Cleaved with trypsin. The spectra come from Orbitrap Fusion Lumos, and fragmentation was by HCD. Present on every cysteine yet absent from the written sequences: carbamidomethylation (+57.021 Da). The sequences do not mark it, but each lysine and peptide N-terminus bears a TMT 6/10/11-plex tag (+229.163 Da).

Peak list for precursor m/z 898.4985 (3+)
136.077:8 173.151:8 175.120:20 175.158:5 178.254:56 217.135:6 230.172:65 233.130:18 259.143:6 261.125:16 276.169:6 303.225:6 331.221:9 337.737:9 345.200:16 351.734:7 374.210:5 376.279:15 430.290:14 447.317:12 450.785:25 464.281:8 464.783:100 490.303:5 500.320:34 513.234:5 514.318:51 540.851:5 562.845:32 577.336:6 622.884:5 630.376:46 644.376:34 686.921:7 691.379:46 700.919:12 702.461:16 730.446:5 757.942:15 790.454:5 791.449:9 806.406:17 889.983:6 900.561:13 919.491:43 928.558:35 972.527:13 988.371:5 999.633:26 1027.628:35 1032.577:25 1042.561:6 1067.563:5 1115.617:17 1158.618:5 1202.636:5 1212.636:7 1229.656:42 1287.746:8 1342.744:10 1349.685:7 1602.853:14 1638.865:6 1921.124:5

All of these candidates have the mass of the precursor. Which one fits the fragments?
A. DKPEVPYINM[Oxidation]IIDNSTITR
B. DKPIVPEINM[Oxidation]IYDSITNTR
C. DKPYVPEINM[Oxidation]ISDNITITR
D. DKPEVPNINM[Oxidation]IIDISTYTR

Select A (DKPEVPYINM[Oxidation]IIDNSTITR).

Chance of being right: 0.99
Matched peaks: 464.78 [b4++]; 230.17 [intact tag]; 514.32 [b5++]; 691.38 [y6]; 919.49 [y8]; 1229.66 [y11-CH4SO]; 928.56 [b4]; 1027.63 [b5]; 644.38 [b7++]; 562.85 [b6++]; 999.63 [a5]; 1032.58 [y9]; 175.12 [y1]; 233.13 [int. PY-CO]; 806.41 [y7]; 1115.62 [y10-CH4SO]; 261.13 [int. PY]; 702.46 [b2]; 345.20 [b1]; 757.94 [b9++]; 1602.85 [y14-CH4SO]; 900.56 [a4]; 700.92 [b8++]; 1342.74 [y12-CH4SO]; 1287.75 [b7]; 136.08 [imm Y]; 351.73 [b2++]; 276.17 [y2]; 577.34 [y5]; 259.14 [y2-NH3]; 490.30 [y4]; 374.21 [int. PYI]